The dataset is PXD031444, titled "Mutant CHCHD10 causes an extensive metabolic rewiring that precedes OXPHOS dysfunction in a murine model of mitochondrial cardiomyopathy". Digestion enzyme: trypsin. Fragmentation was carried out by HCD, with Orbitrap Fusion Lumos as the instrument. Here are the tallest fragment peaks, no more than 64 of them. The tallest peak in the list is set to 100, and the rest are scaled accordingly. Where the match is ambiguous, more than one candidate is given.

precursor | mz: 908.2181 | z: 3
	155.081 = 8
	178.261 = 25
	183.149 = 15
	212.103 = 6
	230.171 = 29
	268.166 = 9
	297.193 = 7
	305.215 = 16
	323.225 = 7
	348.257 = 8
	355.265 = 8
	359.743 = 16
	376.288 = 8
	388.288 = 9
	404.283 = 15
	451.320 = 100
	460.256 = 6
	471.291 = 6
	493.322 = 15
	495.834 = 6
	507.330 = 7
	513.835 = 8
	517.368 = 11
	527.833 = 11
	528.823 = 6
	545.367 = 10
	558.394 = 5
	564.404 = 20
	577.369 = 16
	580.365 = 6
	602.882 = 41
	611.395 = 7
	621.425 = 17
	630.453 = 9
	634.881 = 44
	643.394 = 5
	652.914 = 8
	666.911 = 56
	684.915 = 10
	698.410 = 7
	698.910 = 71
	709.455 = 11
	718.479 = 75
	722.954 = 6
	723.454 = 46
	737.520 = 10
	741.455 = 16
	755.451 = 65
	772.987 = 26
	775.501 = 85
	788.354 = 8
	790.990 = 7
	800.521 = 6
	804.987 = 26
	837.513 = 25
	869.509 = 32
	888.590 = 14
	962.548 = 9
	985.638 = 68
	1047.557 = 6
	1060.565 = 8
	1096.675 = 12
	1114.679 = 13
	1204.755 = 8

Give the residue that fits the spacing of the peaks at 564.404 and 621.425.
The difference is 57.021, which corresponds to glycine (G), residue mass 57.021.

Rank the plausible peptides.
(tmtpro)-K(tmtpro)M(ox)GLVDQLVEPLGPGIK(tmtpro) 99%

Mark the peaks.
155.081	internal-GP
212.103	internal-GPG
268.166	internal-PLG
305.215	cleaved tag
359.743	y4 2+
451.320	y1
471.291	b3 2+
493.322	y7 2+
527.833	b4 2+
564.404	y2
577.369	b5 2+
621.425	y3
634.881	b6 2+
698.910	b7 2+
718.479	y4
737.520	b1
755.451	b8 2+
775.501	y5
804.987	b9 2+
869.509	b10 2+
888.590	y6
985.638	y7
1096.675	y8-H2O
1114.679	y8
1204.755	b6-CH4SO

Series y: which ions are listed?
y1, y2, y3, y4, y5, y6, y7 and y8.

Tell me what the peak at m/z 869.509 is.
m/z 869.509 is identified as b10 2+, representing the first 10 residues (KMGLVDQLVE), charge 2+.

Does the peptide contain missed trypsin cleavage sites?
n = 1; after K1.